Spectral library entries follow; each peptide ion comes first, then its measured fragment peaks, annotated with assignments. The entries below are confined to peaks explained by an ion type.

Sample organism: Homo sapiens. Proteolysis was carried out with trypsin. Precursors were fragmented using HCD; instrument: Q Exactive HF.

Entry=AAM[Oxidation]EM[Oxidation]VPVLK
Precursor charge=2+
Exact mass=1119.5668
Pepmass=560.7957
84.05(17) E-18 immonium
84.08(23) K-17 immonium
86.10(100) L/I immonium
102.06(12) E immonium
115.09(20) a2
129.10(30) y1-18
130.09(20) y1-17
143.08(19) b2
147.11(40) y1
260.20(22) y2
290.12(9) b3
443.24(8) M[Oxidation]VPV internal
456.32(41) y4
457.76(14) y8-64^2
489.75(9) y8^2
555.40(12) y5
702.42(11) y6
831.47(18) y7
Match probability: 0.99

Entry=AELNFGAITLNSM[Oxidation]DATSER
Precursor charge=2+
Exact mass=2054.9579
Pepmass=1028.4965
175.12(44) y1
201.09(39) b2
314.17(18) b3
390.18(15) NFGA internal
391.19(16) y3
428.22(19) b4
563.29(26) y5
575.28(18) b5
615.28(17) b6-17
678.31(14) y6
686.31(24) b7-17
703.34(18) b7
816.41(16) b8
848.37(15) y8-64
912.38(25) y8
1026.43(46) y9
1075.51(21) y10-64
1139.50(39) y10
1176.56(70) y11-64
1240.56(100) y11
1353.64(45) y12
1360.65(15) b13-18
1481.67(56) y14
Match probability: 0.99